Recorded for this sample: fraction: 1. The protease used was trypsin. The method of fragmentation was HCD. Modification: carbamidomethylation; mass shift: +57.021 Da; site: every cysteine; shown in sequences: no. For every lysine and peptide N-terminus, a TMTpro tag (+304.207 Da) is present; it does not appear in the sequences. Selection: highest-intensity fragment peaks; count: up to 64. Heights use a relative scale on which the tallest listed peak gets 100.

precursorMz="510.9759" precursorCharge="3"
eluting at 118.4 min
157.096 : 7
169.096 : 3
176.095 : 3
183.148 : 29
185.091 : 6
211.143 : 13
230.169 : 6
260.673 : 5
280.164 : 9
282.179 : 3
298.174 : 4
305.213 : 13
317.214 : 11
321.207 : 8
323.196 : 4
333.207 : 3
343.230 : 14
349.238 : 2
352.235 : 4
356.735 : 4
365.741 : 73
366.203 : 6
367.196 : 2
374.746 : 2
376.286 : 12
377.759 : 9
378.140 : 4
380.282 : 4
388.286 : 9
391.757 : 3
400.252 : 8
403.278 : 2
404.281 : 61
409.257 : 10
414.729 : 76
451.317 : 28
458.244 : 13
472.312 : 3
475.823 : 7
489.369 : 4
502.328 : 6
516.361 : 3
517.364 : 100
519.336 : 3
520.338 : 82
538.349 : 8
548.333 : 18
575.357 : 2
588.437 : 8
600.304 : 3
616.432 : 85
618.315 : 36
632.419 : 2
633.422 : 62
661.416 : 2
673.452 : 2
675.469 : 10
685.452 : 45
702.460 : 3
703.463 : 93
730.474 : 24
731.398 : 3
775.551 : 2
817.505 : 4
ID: VLVSPLS[Phospho]K, 0.99
Modifications: phosphorylation on S7; Molecular formula: C55[13C]14H122N11[15N]4O20P; Monoisotopic mass: 1529.9079 Da; Mass error: -1.3 ppm; Explained intensity: 86%; Bond coverage: 7 of 7
Annotation: [(157.10, "internal SP-CO"), (183.15, "internal PL-CO"), (185.09, "internal SP"), (211.14, "internal PL"), (260.67, "y2-H3PO4^2"), (280.16, "internal SPL-H2O"), (298.17, "internal SPL"), (305.21, "whole tag"), (317.21, "y3-H3PO4^2"), (365.74, "y4-H3PO4^2"), (366.20, "y3^2"), (376.29, "a1"), (378.14, "internal PLS[Phospho]"), (404.28, "b1"), (409.26, "y5-H3PO4^2"), (414.73, "y4^2"), (451.32, "y1"), (458.24, "y5^2"), (489.37, "a2"), (517.36, "b2"), (520.34, "y2-H3PO4"), (588.44, "a3"), (600.30, "y2-H2O"), (616.43, "b3"), (618.32, "y2"), (633.42, "y3-H3PO4"), (675.47, "a4"), (685.45, "b4-H2O"), (703.46, "b4"), (730.47, "y4-H3PO4"), (731.40, "y3"), (817.51, "y5-H3PO4")]